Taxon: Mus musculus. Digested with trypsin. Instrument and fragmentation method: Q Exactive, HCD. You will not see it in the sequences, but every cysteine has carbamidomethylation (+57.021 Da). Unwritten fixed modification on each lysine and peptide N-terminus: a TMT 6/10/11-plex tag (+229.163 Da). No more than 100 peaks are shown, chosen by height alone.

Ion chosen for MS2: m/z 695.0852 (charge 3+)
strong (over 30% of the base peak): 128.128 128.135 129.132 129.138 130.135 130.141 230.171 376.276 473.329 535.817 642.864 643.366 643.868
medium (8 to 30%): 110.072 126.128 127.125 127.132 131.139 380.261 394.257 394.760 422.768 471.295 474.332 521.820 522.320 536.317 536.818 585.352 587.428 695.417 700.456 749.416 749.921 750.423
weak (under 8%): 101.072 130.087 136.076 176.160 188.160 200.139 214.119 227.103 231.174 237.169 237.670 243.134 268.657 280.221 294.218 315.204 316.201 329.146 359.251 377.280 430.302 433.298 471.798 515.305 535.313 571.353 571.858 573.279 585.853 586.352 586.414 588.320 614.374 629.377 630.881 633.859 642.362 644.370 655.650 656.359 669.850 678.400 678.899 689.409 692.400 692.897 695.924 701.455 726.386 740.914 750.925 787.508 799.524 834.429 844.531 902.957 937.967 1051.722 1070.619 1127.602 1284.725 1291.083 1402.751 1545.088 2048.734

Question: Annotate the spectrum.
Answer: reporter ion = 126.13 | reporter ion = 127.13 | reporter ion = 127.13 | reporter ion = 128.13 | reporter ion = 128.14 | reporter ion = 129.13 | reporter ion = 129.14 | reporter ion = 130.14 | reporter ion = 130.14 | reporter ion = 131.14 | int(VN) = 214.12 | int(PE) = 227.10 | intact tag = 230.17 | intact tag iso1 = 231.17 | y2^2+ = 237.17 | y2^2+ iso1 = 237.67 | b1^2+ = 294.22 | int(DVN) = 329.15 | y1-NH3 = 359.25 | y1 = 376.28 | y1 iso1 = 377.28 | b3^2+ = 394.26 | b3^2+ iso1 = 394.76 | b4^2+ = 422.77 | b5^2+ = 471.30 | b5^2+ iso1 = 471.80 | y2 = 473.33 | y2 iso1 = 474.33 | b6^2+ = 535.82 | b6^2+ iso1 = 536.32 | b6^2+ iso2 = 536.82 | b7^2+ = 585.35 | b7^2+ iso1 = 585.85 | b7^2+ iso2 = 586.35 | y3 = 586.41 | b1 = 587.43 | b8-H2O^2+ = 633.86 | b8^2+ = 642.86 | b8^2+ iso1 = 643.37 | b8^2+ iso2 = 643.87 | b8^2+ iso3 = 644.37 | precursor-NH3^3+ = 689.41 | b9^2+ = 692.40 | y4 = 700.46 | y4 iso1 = 701.46 | b10-NH3^2+ = 740.91 | b10^2+ = 749.42 | b10^2+ iso1 = 749.92 | b10^2+ iso2 = 750.42 | b10^2+ iso3 = 750.93 | b3 = 787.51 | y5 = 799.52 | b4 = 844.53 | b6 = 1070.62 | b8 = 1284.73

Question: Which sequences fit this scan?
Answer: KAEGPEVDVNLPK
How sure: near certain, 99%

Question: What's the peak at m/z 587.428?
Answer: Peak at m/z 587.428, assigned b1: the first residue (K), charge 1+.

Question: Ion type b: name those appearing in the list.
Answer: b1, b3, b4, b5, b6, b7, b8, b9 and b10.

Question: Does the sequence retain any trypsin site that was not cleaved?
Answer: The missed-cleavage count is 1, with no cut after K1.

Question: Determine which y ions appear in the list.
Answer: y1, y2, y3, y4 and y5.